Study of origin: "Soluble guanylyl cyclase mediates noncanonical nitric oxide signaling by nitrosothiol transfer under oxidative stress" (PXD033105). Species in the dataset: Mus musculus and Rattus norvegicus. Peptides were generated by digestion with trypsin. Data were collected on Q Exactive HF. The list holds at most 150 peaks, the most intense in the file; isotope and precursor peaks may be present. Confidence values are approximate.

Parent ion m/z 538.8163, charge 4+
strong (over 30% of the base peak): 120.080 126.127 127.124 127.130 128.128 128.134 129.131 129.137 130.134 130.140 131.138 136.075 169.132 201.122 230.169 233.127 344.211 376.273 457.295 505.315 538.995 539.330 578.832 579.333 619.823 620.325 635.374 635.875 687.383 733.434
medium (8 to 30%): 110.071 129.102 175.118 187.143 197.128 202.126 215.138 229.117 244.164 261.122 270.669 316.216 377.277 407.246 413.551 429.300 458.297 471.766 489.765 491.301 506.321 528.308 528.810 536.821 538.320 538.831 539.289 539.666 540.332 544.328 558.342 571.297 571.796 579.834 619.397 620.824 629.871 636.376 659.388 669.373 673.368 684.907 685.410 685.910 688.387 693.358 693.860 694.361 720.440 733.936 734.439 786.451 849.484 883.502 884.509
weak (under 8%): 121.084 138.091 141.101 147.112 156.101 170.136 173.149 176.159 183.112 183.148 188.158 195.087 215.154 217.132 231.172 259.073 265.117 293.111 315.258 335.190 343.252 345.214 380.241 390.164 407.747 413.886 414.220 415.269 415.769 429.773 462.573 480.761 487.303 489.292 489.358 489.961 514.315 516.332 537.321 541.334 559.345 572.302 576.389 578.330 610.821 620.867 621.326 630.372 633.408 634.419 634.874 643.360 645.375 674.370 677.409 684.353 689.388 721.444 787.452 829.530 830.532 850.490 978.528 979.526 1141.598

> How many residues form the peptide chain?
A total of 15 residues.

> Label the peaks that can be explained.
110.07: immonium H, 126.13: tag reporter, 127.12: tag reporter, 127.13: tag reporter, 128.13: tag reporter, 128.13: tag reporter, 129.13: tag reporter, 129.14: tag reporter, 130.13: tag reporter, 130.14: tag reporter, 131.14: tag reporter, 175.12: y1, 230.17: intact tag, 231.17: intact tag+i, 316.22: a1, 344.21: b1, 345.21: b1+i, 407.25: y5(2+), 407.75: y5(2+)+i, 429.30: a2, 457.30: b2, 458.30: b2+i, 471.77: y6(2+), 489.29: y11(3+), 528.31: y7(2+), 528.81: y7(2+)+i, 558.34: b3, 559.35: b3+i, 578.83: y8(2+), 579.33: y8(2+)+i, 579.83: y8(2+)+2i, 635.37: y9(2+), 635.88: y9(2+)+i, 636.38: y9(2+)+2i, 659.39: a4, 669.37: b4-H2O, 684.91: y10(2+), 685.41: y10(2+)+i, 685.91: y10(2+)+2i, 687.38: b4, 688.39: b4+i, 689.39: b4+2i, 733.43: y11(2+), 733.94: y11(2+)+i, 734.44: y11(2+)+2i, 883.50: b6, 884.51: b6+i

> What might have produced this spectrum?
[TMT6plex]-NITEPVITLEGHSK[TMT6plex]R (confident)

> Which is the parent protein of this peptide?
Coronin-6 (Coro6, Q920M5, Mus musculus), residues 119 to 133 (not unique: other genes encoding it, 1).